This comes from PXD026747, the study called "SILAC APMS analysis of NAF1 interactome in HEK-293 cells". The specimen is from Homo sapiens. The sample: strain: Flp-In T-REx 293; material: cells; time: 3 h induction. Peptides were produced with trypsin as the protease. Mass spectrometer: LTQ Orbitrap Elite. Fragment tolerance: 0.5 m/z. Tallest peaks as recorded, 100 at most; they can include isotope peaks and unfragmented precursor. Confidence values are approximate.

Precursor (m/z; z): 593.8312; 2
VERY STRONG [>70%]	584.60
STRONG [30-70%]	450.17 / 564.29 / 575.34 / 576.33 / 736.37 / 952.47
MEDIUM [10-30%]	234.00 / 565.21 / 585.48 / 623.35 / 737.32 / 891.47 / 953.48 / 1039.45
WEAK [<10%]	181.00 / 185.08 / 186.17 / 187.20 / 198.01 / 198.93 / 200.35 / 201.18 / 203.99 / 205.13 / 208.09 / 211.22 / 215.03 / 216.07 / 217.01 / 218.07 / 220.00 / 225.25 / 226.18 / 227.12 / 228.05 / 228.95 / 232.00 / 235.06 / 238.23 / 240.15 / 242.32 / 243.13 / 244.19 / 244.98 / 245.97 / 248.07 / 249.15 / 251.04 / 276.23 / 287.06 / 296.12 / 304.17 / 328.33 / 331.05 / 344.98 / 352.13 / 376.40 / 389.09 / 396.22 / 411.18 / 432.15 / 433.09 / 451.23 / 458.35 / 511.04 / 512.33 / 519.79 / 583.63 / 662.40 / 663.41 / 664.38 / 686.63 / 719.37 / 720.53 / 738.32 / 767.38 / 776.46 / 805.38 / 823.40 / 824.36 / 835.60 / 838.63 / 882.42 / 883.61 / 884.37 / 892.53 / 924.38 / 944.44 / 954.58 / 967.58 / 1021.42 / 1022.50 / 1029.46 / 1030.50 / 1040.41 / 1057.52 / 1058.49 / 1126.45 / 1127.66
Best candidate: YK[+4.0251]DLVPDNSK[+4.0251], high
Modifications: a SILAC label on K2 and a SILAC label on K10
Calculated monoisotopic mass: 1185.6481 Da
Mass error: -0.2 ppm
Matched intensity: 35%
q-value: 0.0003
Source protein: RNA transcription, translation and transport factor protein (RTRAF, Q9Y224)
Residues: 99-108
Order taken from the database: Y1-K2, P6-D7, N8-K10
Ion assignments: b2 (296.12); y3 (352.13); b3 (411.18); y4-NH3 (450.17); y4-NH3 M+1 (451.23); y5 (564.29); y5 M+1 (565.21); parent-H2O++ (584.60); b5 (623.35); y6 (663.41); y6 M+1 (664.38); y7 (776.46); b7 (835.60); y8 (891.47); y8 M+1 (892.53)